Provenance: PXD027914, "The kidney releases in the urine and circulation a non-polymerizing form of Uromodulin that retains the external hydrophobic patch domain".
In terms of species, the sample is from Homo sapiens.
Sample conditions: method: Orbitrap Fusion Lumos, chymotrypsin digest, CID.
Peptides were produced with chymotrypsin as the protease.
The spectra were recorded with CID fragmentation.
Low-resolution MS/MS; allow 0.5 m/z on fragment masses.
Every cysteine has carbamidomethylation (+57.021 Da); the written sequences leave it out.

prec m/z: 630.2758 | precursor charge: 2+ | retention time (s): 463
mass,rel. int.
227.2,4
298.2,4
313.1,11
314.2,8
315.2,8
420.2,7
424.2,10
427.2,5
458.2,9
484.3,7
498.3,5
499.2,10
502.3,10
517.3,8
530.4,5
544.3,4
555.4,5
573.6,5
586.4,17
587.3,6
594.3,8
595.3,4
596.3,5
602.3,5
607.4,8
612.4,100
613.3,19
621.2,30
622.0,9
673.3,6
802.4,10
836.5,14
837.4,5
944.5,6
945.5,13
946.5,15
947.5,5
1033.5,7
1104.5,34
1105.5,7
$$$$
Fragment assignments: 227.2 -> y2 | 314.2 -> y3 | 458.2 -> y5 | 544.3 -> b5 | 673.3 -> b6 | 802.4 -> b7 | 946.5 -> b9 | 1033.5 -> b10 | 517.3 -> b10²⁺ | 1104.5 -> b11 | 427.2 -> b4-H2O | 621.2 -> p-H2O²⁺ | 947.5 -> b9 iso1 | 1105.5 -> b11 iso1
Best candidate: GARCVEESGSAH
Reliability: 0.99
Mods: only the fixed ones
Calculated mass: 1258.5360 Da
Mass error: +0.8 ppm
Matched intensity: 33%
Backbone bonds with an ion: 6 of 11
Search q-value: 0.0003
Protein: Agrin (AGRN, O00468)
Location: 909-920
Protein's organism: Homo sapiens
Termini: one end was not made by the enzyme
Order not shown by the fragments: G1-V5, S8-G9